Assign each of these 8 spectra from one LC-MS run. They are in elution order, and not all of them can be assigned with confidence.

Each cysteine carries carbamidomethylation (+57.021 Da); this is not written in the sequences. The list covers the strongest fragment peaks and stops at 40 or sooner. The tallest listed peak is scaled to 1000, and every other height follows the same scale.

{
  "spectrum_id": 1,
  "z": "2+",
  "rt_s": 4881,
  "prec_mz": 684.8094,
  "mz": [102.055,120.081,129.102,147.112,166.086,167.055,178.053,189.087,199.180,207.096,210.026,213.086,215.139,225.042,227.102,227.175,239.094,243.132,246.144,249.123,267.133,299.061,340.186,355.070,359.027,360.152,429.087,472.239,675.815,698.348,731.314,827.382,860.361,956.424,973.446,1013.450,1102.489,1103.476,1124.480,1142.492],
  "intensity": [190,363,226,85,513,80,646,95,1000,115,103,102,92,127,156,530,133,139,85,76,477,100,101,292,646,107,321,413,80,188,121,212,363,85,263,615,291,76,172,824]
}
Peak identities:
y1+	166.086
y2+	267.133
b7+	731.314
b8+	860.361
b9+	973.446
b10+	1102.489
y2-H2O+	249.123
b9-NH3+	956.424
imm(E)	102.055
imm(F)	120.081
Assignment: KTEEAGDEIETF
Est. probability: 0.90
Modifications: none; Molecular formula: C58H89N13O25; Bonds covered: 5 of 11; Protein match: Microtubule-associated protein 2 (MAP2, P11137); Termini: one end was not made by the enzyme

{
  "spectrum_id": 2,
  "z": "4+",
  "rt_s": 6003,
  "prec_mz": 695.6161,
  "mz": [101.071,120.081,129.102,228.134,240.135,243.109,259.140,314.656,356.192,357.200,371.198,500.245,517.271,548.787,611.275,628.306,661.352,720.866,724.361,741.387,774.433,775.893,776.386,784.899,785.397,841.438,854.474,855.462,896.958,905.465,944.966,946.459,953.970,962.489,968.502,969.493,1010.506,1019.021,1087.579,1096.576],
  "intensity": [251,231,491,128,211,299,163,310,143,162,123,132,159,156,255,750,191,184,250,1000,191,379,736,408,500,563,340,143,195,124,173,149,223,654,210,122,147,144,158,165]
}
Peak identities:
y5+	661.352
y6+	774.433
y9+	1087.579
y12++	720.866
y13++	784.899
y14++	841.438
y15++	905.465
y16++	962.489
y17++	1019.021
b4+	500.245
b5+	628.306
b5++	314.656
b6+	741.387
b6++	371.198
b7+	854.474
b8+	968.502
b9+	1096.576
b9++	548.787
y1-H2O+	129.102
y13-H2O++	775.893
y13-NH3++	776.386
y15-NH3++	896.958
y16-NH3++	953.970
y17-NH3++	1010.506
b2-H2O+	240.135
b5-NH3+	611.275
b6-NH3+	724.361
internal IN	228.134
internal NQ	243.109
internal INQ	356.192
imm(Q)	101.071
y13++ isotope	785.397
Assignment: KENQQIINQIQESHAEIIQEKEK picked at isotope +2
Est. probability: 0.99
Modifications: none; Molecular formula: C118H197N35O42; Bonds covered: 11 of 22; Protein match: RB1-inducible coiled-coil protein 1 (RB1CC1, Q8TDY2)

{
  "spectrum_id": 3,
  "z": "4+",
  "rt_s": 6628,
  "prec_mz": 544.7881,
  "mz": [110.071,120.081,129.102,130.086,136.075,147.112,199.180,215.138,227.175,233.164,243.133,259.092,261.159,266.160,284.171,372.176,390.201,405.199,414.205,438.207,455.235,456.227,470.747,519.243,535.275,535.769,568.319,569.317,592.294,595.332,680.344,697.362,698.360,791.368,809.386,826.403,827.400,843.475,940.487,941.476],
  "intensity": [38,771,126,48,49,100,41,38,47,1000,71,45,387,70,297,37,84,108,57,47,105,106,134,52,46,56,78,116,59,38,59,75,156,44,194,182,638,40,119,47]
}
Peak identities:
y1+	147.112
y3+	390.201
y5+	592.294
y1-H2O+	129.102
y1-NH3+	130.086
Assignment: VKETLSMEKIPPMVTTDQK picked at isotope +1
Est. probability: 0.45
Next best: MAAHTMGNATVGRRYLWLK (confidence 0.15)

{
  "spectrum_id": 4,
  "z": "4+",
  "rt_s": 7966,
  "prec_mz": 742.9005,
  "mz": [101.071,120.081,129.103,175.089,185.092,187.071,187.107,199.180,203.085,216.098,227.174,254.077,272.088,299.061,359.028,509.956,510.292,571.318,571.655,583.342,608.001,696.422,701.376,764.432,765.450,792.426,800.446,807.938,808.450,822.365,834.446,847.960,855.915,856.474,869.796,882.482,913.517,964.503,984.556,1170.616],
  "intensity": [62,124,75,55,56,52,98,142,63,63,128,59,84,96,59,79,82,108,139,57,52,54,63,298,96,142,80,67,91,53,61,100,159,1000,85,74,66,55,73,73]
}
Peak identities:
y13++	764.432
y13+++	509.956
y14++	807.938
y15++	856.474
y15+++	571.318
y17++	964.503
b2+	227.174
b5+	583.342
b6+	696.422
b8+	882.482
y1-H2O+	129.103
y15-NH3++	847.960
a2+	199.180
internal PS	185.092
internal GE	187.071
internal SV	187.107
internal QS	216.098
imm(Q)	101.071
y13+++ isotope	510.292
y15+++ isotope	571.655
Assignment: ILLENLGEASSQ(+0.98)PSPTQSVQETVRVRK picked at isotope +1
Est. probability: 0.60
Next best: ILLENLGEASSQPSPTQSVQETVRVRK picked at isotope +2 (confidence 0.30)
Protein match: Intermembrane lipid transfer protein VPS13C (VPS13C, Q709C8)

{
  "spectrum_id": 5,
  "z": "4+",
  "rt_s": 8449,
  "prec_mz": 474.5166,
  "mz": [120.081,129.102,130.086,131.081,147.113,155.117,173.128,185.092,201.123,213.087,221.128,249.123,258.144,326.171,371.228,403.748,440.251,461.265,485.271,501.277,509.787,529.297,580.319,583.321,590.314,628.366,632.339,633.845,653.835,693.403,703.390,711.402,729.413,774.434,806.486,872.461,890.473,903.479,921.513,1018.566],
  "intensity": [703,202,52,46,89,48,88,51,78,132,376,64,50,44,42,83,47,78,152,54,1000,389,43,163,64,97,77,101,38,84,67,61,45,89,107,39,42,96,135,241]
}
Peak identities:
y1+	147.113
y4+	580.319
y5+	693.403
y6+	806.486
y6++	403.748
y7+	921.513
y7++	461.265
y8+	1018.566
y8++	509.787
y9++	583.321
y10++	633.845
b2+	258.144
b3+	371.228
b5+	529.297
b6+	628.366
b7+	729.413
y1-H2O+	129.102
y1-NH3+	130.086
y8-NH3++	501.277
b4-H2O+	440.251
b7-H2O+	711.402
internal LS-CO	173.128
internal PD-CO	185.092
internal LS	201.123
internal PD	213.087
internal TF-CO	221.128
internal TF	249.123
internal PDI	326.171
imm(F)	120.081
Assignment: KELSAVTFPDIIRNYK picked at isotope +1
Est. probability: 0.99
Modifications: none; Molecular formula: C87H140N22O25; Bonds covered: 11 of 15; Protein match: Signal transducer and activator of transcription 1-alpha/beta (STAT1, P42224)

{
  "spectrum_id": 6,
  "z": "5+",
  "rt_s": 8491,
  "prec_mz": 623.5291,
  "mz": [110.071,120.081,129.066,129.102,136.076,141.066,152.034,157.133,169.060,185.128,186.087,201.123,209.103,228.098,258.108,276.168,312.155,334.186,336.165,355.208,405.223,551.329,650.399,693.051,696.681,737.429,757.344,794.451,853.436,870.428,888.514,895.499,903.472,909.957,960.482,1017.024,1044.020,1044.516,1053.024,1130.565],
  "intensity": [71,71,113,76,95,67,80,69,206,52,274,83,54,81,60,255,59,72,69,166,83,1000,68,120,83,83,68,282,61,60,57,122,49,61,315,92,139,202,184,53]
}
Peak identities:
y3+	355.208
y5+	551.329
y5++	276.168
y6+	650.399
y7+	737.429
y8+	794.451
y9+	895.499
b2+	186.087
b18++	1053.024
y1-H2O+	129.102
y2-NH3+	201.123
b2-NH3+	169.060
b18-H2O++	1044.020
b18-NH3++	1044.516
internal HA	209.103
internal PVH	334.186
internal TFR	405.223
imm(H)	110.071
imm(F)	120.081
imm(Y)	136.076
Assignment: GQTFRLPSGQYLQREEVDLTGSVPVHAK picked at isotope +1
Est. probability: 0.90
Modifications: none; Molecular formula: C137H218N40O43; Bonds covered: 8 of 27; Protein match: Leucine--tRNA ligase, mitochondrial (LARS2, Q15031)

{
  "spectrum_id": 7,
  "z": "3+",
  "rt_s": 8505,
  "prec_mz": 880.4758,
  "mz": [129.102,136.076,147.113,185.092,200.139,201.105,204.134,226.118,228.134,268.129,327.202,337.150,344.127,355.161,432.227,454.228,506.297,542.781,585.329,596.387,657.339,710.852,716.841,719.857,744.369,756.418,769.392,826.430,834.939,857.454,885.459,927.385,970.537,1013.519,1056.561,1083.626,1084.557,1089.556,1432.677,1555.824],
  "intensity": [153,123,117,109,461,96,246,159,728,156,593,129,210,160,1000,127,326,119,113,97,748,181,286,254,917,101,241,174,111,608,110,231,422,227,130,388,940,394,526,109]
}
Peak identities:
y1+	147.113
y2+	204.134
y4+	432.227
y6+	657.339
y7+	744.369
y8+	857.454
y9+	970.537
y10+	1083.626
b5+	596.387
b6+	756.418
b7+	885.459
b8+	1013.519
b9+	1084.557
b9++	542.781
b15++	834.939
y1-H2O+	129.102
b13-H2O++	719.857
b14-H2O++	769.392
b15-NH3++	826.430
a9+	1056.561
internal PS	185.092
internal PQ	226.118
Assignment: VVRQLCEQAPSTSVLLLSPQPMGK picked at isotope +1
Est. probability: 0.99
Modifications: only the fixed ones; Molecular formula: C114H196N32O35S2; Bonds covered: 13 of 23; Protein match: Alanine--tRNA ligase, mitochondrial (AARS2, Q5JTZ9)

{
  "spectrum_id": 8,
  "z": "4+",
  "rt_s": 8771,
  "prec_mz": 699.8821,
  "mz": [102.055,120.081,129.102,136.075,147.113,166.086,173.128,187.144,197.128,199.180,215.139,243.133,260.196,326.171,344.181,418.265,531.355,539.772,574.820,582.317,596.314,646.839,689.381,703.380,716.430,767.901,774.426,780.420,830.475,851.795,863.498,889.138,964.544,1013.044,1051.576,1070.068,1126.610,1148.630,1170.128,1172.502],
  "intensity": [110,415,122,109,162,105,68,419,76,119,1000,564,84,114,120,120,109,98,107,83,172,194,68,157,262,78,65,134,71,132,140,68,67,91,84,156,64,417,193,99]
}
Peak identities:
y1+	147.113
y2+	260.196
y4+	418.265
y5+	531.355
y7+	716.430
y8+	863.498
y9+	964.544
y10+	1051.576
y11+	1148.630
y11++	574.820
y15++	830.475
y18++	1013.044
y19++	1070.068
y20++	1126.610
y21++	1170.128
y21+++	780.420
y23+++	851.795
b2+	243.133
b3+	344.181
b12++	703.380
b13++	767.901
b15+++	582.317
y1-H2O+	129.102
b3-H2O+	326.171
a2+	215.139
imm(E)	102.055
imm(F)	120.081
Assignment: LETLSLNNNHLRELPSTFGQLSALK picked at isotope +1
Est. probability: 0.99
Modifications: none; Molecular formula: C123H203N35O39; Bonds covered: 18 of 24; Protein match: Leucine-rich repeat-containing protein 57 (LRRC57, Q8N9N7)

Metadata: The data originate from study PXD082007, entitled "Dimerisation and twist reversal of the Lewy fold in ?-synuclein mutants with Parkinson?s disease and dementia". Sample: Homo sapiens. The sample: material: brain; extract: sarkosyl-insoluble fraction; method: label-free LC-MS/MS, Q Exactive Plus. Protein digestion was performed with trypsin. Fragment ions were generated by HCD.